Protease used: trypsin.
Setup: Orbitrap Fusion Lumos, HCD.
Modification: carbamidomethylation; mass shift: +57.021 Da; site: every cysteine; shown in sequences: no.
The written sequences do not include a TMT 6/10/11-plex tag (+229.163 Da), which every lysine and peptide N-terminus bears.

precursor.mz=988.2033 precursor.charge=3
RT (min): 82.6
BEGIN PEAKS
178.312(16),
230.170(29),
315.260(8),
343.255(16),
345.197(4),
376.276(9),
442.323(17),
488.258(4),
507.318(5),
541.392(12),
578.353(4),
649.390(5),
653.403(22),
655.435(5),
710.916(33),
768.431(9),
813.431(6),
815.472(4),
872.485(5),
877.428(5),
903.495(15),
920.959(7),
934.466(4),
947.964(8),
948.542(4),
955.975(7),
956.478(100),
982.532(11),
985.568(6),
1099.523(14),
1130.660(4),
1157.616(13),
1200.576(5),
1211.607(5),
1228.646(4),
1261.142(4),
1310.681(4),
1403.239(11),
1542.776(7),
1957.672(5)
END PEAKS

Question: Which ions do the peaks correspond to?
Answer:
  376.276 y1 +K
  507.318 y2 +M
  578.353 y3 +A
  649.390 y4 +A
  948.542 y7 +GLE
  653.403 y8(2+) +K
  710.916 y9(2+) +D
  768.431 y10(2+) +N[Deamidated]
  903.495 y13(2+) +AAQ
  1211.607 y19(2+)
  1261.142 y20(2+) +V
  1310.681 y21(2+) +V
  343.255 b1 +I
  442.323 b2 +V
  541.392 b3 +V
  655.435 b4 +N
  815.472 b5 +C
  872.485 b6 +G
  985.568 b7 +I
  1157.616 b9 +GD
  1228.646 b10 +A
  1542.776 b13 +AQN[Deamidated]
  315.260 a1
  982.532 prec-17(3+)
  230.170 tag ion

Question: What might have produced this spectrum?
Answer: IVVNCGIGDAAQN[Deamidated]DKGLEAAMK
Match confidence: almost certain, 98%

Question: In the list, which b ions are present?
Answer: b1, b2, b3, b4, b5, b6, b7, b9, b10 and b13.

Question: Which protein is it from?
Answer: Large ribosomal subunit protein uL5c (RPL5, O04603), residues 89 to 110.

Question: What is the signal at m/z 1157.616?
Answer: The ion b9 accounts for m/z 1157.616: the first 9 residues (IVVNCGIGD), charge 1+.